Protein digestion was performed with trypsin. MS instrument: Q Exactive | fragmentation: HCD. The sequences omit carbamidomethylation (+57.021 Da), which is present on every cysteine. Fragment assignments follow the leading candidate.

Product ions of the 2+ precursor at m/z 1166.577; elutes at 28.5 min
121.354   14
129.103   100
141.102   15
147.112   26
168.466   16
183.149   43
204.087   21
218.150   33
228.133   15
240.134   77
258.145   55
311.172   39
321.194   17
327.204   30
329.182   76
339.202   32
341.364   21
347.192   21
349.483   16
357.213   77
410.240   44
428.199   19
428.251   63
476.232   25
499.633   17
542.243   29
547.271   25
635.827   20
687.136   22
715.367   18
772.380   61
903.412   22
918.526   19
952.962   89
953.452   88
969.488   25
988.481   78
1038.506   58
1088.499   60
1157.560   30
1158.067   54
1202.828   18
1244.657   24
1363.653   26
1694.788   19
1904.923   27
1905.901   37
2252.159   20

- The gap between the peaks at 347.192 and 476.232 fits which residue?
  The spacing of 129.040 matches glutamate (E), whose residue mass is 129.043.

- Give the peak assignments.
  * 147.112 = y1
* 218.150 = y2
* 347.192 = y3
* 476.232 = y4
* 547.271 = y5
* 715.367 = y7
* 772.380 = y8
* 903.412 = y9
* 1088.499 = y11
* 1363.653 = y13
* 1694.788 = y16
* 1904.923 = y18
* 952.962 = y18(2+)
* 988.481 = y19(2+)
* 258.145 = b2
* 357.213 = b3
* 428.251 = b4
* 969.488 = b9
* 1244.657 = b11
* 129.103 = y1-H2O
* 329.182 = y3-H2O
* 240.134 = b2-H2O
* 339.202 = b3-H2O
* 410.240 = b4-H2O
* 1157.560 = parent-H2O(2+)
* 1158.067 = parent-NH3(2+)
* 542.243 = internal-PLSED

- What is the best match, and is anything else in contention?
  1) EKVAPLSEDFKGQMGPAAEEAK (near certain, 99%)